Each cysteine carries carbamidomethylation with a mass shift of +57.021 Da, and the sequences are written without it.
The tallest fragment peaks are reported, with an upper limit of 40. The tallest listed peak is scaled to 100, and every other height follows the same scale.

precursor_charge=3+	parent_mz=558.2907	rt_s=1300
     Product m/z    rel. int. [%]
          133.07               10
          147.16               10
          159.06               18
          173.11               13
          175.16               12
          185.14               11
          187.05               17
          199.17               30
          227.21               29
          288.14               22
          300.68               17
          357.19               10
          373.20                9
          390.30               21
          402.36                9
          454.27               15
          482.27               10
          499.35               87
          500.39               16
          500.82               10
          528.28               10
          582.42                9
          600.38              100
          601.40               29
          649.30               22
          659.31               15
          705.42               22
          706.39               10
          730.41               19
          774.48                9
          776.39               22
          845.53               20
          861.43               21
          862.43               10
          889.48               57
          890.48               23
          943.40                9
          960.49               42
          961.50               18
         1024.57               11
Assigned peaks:
m/z 147.16: y1 +K
m/z 390.30: y3 +NE
m/z 600.38: y5 +PI
m/z 300.68: y5 2+
m/z 1024.57: y9
m/z 187.05: b2 +DA
m/z 649.30: b6
m/z 861.43: b8 +PD
m/z 960.49: b9 +V
m/z 373.20: y3-NH3
m/z 582.42: y5-H2O
m/z 528.28: b10-H2O 2+
m/z 159.06: a2
m/z 601.40: y5 M+1
m/z 862.43: b8 M+1
m/z 961.50: b9 M+1
Peptide matches:
1) DAGNKYPDVIPINEK (prob. 99%)
Calculated mass: 1671.8468 Da | Precursor error: +2.1 ppm | Intensity explained: 43% | Cleavages seen: 7 of 14 | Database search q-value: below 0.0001 | Source protein: Phosphoglycerate mutase (Nmar_0537, A9A220) | Position in protein: 251-265 | Species: Nitrosopumilus maritimus | Order taken from the database: D1-A2, G3-Y6, P7-D8, P11-I12, N13-E14

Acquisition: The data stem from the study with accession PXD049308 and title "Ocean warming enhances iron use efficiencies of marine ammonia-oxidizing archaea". Sample origin: Nitrosopumilus maritimus SCM1. The sample: strain: SCM1; material: whole cells; medium: trace metal clean medium with 1 mM ammonia. Digestion of the proteins employed trypsin. What were the spectra measured on? Orbitrap Fusion. Fragments were measured at unit resolution, so match them within 0.5 m/z.